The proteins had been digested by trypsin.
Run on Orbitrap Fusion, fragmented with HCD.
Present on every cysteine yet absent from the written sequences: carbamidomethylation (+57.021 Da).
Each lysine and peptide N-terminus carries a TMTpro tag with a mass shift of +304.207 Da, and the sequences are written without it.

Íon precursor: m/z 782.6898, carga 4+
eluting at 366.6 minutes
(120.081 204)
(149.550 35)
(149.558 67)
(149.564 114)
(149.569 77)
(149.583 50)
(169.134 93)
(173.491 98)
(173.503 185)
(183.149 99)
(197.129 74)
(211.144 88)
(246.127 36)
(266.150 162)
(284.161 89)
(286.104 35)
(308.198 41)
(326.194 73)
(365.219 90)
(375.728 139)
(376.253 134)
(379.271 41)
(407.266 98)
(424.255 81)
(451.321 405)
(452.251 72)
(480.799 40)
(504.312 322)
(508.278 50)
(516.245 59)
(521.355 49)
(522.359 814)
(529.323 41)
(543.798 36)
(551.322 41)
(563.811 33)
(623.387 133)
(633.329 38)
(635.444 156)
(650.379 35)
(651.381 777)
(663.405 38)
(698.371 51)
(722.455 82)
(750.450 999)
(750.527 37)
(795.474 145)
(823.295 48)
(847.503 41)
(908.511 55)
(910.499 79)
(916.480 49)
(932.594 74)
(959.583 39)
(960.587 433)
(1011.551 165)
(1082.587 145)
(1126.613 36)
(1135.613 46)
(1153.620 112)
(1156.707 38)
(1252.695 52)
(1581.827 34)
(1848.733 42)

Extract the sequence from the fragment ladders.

Precursor: m/z 782.6898; charge: 4+; neutral mass: 3126.730 Da.

y series read C-terminus first; origin at water plus a proton (19.018):
y1 451.321: +432.303 = K(+304.21)
y2 522.359: +71.038 = A
y3 635.444: +113.085 = L/I
y4 795.474: +160.030 = C(+57.02)
y5 910.499: +115.025 = D
y6 1011.551: +101.052 = T
y7 1082.587: +71.036 = A
y8 1153.620: +71.033 = A
y9 1252.695: +99.075 = V
Between the last y ion and the whole peptide (MH+): 1875.04 = residues not identified by this step

Start at 1.007 (a proton) and follow the b series from the N-terminus:
b1 376.253: +375.246 = A with the terminal +304.21
b2 504.312: +128.059 = Q
b3 651.381: +147.069 = F
b4 750.450: +99.069 = V
b5 847.503: +97.053 = P
b6 960.587: +113.084 = L/I
b8 1156.707: +196.120 = a gap consistent with P + V

b 1156.707 plus y 1252.695 differs from the neutral mass plus two protons by 719.34 = residues not identified by this step

Combined: AQFVPL[196.120][719.34]VAATDCLAK. These steps give only the mass of each gap. Any L could be I.

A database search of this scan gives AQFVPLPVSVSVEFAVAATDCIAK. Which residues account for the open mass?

- PV: calculated 196.121, observed 196.120
- SVSVEFA: calculated 719.349, observed 719.34
The whole peptide comes to 3126.728 Da, against 3126.730 measured.

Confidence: firm
Ion assignments:
m/z 120.081: imm. F
m/z 169.134: int(VP-CO)
m/z 183.149: int(PL-CO)
m/z 197.129: int(VP)
m/z 211.144: int(PL)
m/z 266.150: int(PVS-H2O)
m/z 284.161: int(PVS)
m/z 308.198: int(PLP)
m/z 376.253: b1
m/z 407.266: int(VPLP)
m/z 451.321: y1
m/z 504.312: b2
m/z 522.359: y2
m/z 623.387: a3
m/z 635.444: y3
m/z 651.381: b3
m/z 722.455: a4
m/z 750.450: b4
m/z 795.474: y4
m/z 847.503: b5
m/z 910.499: y5
m/z 932.594: a6
m/z 960.587: b6
m/z 1011.551: y6
m/z 1082.587: y7
m/z 1135.613: y8-H2O
m/z 1153.620: y8
m/z 1156.707: b8
m/z 1252.695: y9
m/z 1581.827: y12-H2O